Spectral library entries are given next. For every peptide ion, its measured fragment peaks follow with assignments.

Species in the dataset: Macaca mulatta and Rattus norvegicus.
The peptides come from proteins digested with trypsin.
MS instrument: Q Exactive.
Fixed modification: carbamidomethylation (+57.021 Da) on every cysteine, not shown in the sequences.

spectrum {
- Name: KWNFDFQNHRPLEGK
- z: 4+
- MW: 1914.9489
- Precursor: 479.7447
Mass & RelativeIntensity & label \\
132.080 & 8 &  \\
133.085 & 12 &  \\
136.061 & 12 &  \\
136.075 & 40 &  \\
137.009 & 82 &  \\
137.096 & 9 &  \\
139.075 & 14 &  \\
139.112 & 9 &  \\
147.113 & 8 & y(1) \\
151.075 & 10 &  \\
153.054 & 13 &  \\
153.065 & 7 &  \\
153.091 & 9 &  \\
155.106 & 69 &  \\
159.091 & 44 & Imm-W \\
168.981 & 65 &  \\
169.085 & 17 &  \\
170.060 & 34 &  \\
175.118 & 13 &  \\
179.106 & 16 &  \\
183.150 & 12 &  \\
186.123 & 9 & y(2)-H2O \\
187.078 & 8 &  \\
197.011 & 100 &  \\
204.134 & 54 & y(2) \\
209.077 & 8 &  \\
234.124 & 12 &  \\
247.081 & 11 &  \\
249.160 & 9 &  \\
263.103 & 11 &  \\
275.126 & 9 &  \\
276.132 & 10 &  \\
307.154 & 16 &  \\
315.164 & 10 & y(3)-H2O \\
325.161 & 9 &  \\
333.173 & 10 & y(3) \\
341.027 & 10 &  \\
399.211 & 11 &  \\
412.195 & 33 & b(3)-NH3 \\
418.742 & 13 & y(7)²⁺ \\
429.222 & 16 & b(3) \\
440.231 & 9 &  \\
458.739 & 9 &  \\
475.759 & 17 & y(8)²⁺ \\
476.255 & 10 &  \\
491.264 & 9 &  \\
507.763 & 11 &  \\
531.272 & 13 & y(9)-NH3²⁺ \\
536.274 & 9 &  \\
543.311 & 17 & y(5) \\
553.315 & 28 &  \\
559.268 & 10 & b(4)-NH3 \\
590.334 & 11 &  \\
613.330 & 35 & y(10)²⁺ \\
674.296 & 14 & b(5)-NH3 \\
691.319 & 40 & b(5) \\
699.415 & 17 & y(6) \\
719.302 & 11 &  \\
748.424 & 9 &  \\
877.456 & 10 &  \\
951.489 & 11 &  \\
}
Assignment confidence: 99%

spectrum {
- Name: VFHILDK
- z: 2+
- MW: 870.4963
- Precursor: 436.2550
Mass & RelativeIntensity & label \\
69.070 & 3 &  \\
70.066 & 39 &  \\
72.081 & 100 & Imm-V \\
72.085 & 4 &  \\
84.045 & 11 &  \\
84.081 & 54 & Imm-K-NH3 \\
84.086 & 3 &  \\
86.091 & 3 &  \\
86.097 & 96 & Imm-L/I \\
87.056 & 29 &  \\
88.040 & 8 & Imm-D \\
97.065 & 11 &  \\
97.485 & 3 &  \\
98.984 & 4 &  \\
100.112 & 7 &  \\
101.060 & 3 &  \\
102.055 & 8 &  \\
105.037 & 10 &  \\
108.977 & 4 &  \\
110.071 & 45 & Imm-H \\
115.075 & 8 &  \\
120.081 & 46 & Imm-F \\
123.080 & 3 &  \\
129.102 & 44 & y(1)-H2O \\
130.086 & 22 & y(1)-NH3 \\
136.075 & 22 &  \\
137.009 & 11 &  \\
143.117 & 3 &  \\
147.112 & 25 & y(1) \\
153.090 & 3 &  \\
155.106 & 3 &  \\
158.060 & 4 &  \\
159.091 & 4 &  \\
169.084 & 3 &  \\
170.059 & 4 &  \\
175.118 & 10 &  \\
201.122 & 3 &  \\
214.117 & 3 &  \\
219.148 & 23 & a(2) \\
223.154 & 12 & internal HI-CO \\
229.091 & 3 &  \\
242.147 & 3 &  \\
251.149 & 15 & internal HI \\
255.510 & 3 &  \\
262.138 & 9 & y(2) \\
276.100 & 3 &  \\
285.133 & 12 & internal FH \\
313.187 & 12 & y(5)²⁺ \\
328.152 & 3 &  \\
375.222 & 13 & y(3) \\
384.201 & 8 & b(3) \\
386.719 & 10 & y(6)²⁺ \\
398.217 & 3 & internal FHI \\
413.240 & 4 &  \\
417.197 & 5 &  \\
479.262 & 8 & internal HILD \\
488.305 & 11 & y(4) \\
497.280 & 3 & b(4) \\
506.242 & 4 &  \\
580.258 & 13 &  \\
625.363 & 13 & y(5) \\
679.324 & 3 &  \\
684.421 & 4 &  \\
696.418 & 3 &  \\
}
Assignment confidence: 99%

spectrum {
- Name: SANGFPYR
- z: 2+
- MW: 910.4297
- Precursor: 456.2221
Mass & RelativeIntensity & label \\
66.435 & 2 &  \\
70.029 & 2 &  \\
70.066 & 28 & Imm-P \\
72.081 & 11 &  \\
84.045 & 5 &  \\
84.081 & 14 &  \\
86.097 & 24 &  \\
87.056 & 43 & Imm-N \\
88.040 & 2 &  \\
102.055 & 3 &  \\
104.053 & 6 &  \\
105.037 & 7 &  \\
105.297 & 2 &  \\
110.071 & 7 &  \\
112.087 & 3 & Imm-R-NH3 \\
116.070 & 2 &  \\
120.081 & 19 & Imm-F \\
127.050 & 2 &  \\
129.102 & 23 &  \\
130.086 & 3 &  \\
131.081 & 100 & a(2) \\
136.075 & 4 & Imm-Y \\
137.009 & 15 &  \\
146.063 & 3 &  \\
147.113 & 6 &  \\
158.092 & 3 & y(1)-NH3 \\
159.076 & 43 & b(2) \\
167.081 & 3 &  \\
168.981 & 10 &  \\
170.976 & 2 &  \\
172.071 & 11 & internal NG \\
175.118 & 30 & y(1) \\
186.087 & 3 & internal AN \\
194.944 & 2 &  \\
201.123 & 2 &  \\
218.120 & 7 &  \\
233.127 & 8 & internal PY-CO \\
257.092 & 3 &  \\
258.960 & 2 &  \\
261.123 & 8 & internal PY \\
270.942 & 9 &  \\
271.104 & 2 &  \\
274.118 & 4 &  \\
302.113 & 2 &  \\
311.673 & 3 &  \\
316.972 & 2 &  \\
319.139 & 9 & internal NGF \\
330.139 & 3 & b(4) \\
338.183 & 3 & y(2) \\
345.154 & 9 &  \\
418.207 & 15 & y(3)-NH3 \\
432.188 & 7 &  \\
435.234 & 87 & y(3) \\
435.293 & 4 &  \\
466.241 & 3 &  \\
542.303 & 3 &  \\
582.306 & 13 & y(4) \\
639.323 & 37 & y(5) \\
643.348 & 3 &  \\
720.334 & 2 &  \\
736.340 & 17 & y(6)-NH3 \\
753.364 & 48 & y(6) \\
756.435 & 3 &  \\
807.374 & 4 & y(7)-NH3 \\
}
Assignment confidence: 99%